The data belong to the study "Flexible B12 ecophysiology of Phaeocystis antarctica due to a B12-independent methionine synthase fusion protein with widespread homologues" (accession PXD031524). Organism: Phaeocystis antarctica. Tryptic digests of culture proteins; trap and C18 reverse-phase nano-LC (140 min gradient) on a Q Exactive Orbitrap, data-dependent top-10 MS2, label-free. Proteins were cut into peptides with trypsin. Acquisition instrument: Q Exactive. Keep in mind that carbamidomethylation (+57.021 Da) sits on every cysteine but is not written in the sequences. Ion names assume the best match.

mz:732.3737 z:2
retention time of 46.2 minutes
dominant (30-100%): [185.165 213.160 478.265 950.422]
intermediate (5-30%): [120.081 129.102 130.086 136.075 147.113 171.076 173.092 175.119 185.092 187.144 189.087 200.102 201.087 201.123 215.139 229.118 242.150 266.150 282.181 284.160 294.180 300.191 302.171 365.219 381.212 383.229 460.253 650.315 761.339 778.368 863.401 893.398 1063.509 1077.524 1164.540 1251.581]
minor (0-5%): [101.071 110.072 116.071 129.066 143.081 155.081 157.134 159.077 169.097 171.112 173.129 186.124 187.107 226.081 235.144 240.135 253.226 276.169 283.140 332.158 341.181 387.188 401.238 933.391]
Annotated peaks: {"y1 +K": 147.113, "y2 +F": 294.180, "y3 +S": 381.212, "y4 +P": 478.265, "y6 +GD": 650.315, "y7 +Q": 778.368, "y8 +D": 893.398, "y9 +G": 950.422, "y10 +L": 1063.509, "y11 +T": 1164.540, "y12 +S": 1251.581, "b2 +VL": 213.160, "b3 +S": 300.191, "b4 +T": 401.238, "y1-H2O": 129.102, "y1-NH3": 130.086, "y2-H2O": 276.169, "y4-H2O": 460.253, "y7-NH3": 761.339, "y9-NH3": 933.391, "b3-H2O": 282.181, "b4-H2O": 383.229, "a2": 185.165, "internal ST-H2O": 171.076, "internal LG": 171.112, "internal LS-CO": 173.129, "internal PS": 185.092, "internal TL-CO": 187.144, "internal ST": 189.087, "internal LS": 201.123, "internal TL": 215.139, "internal LST-H2O": 284.160, "internal LST": 302.171, "internal PSF": 332.158, "internal TLGD": 387.188, "immonium Q": 101.071, "immonium F": 120.081}
Peptide candidates:
* VLSTLGDQGDPSFK	0.99
Modified residues: none
Elemental formula: C64H102N16O23
Precursor mass error: +1.7 ppm
Matched intensity: 81%
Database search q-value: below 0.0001
Taxon: Phaeocystis antarctica
Residues whose order the peaks leave open: V1-L2, G9-D10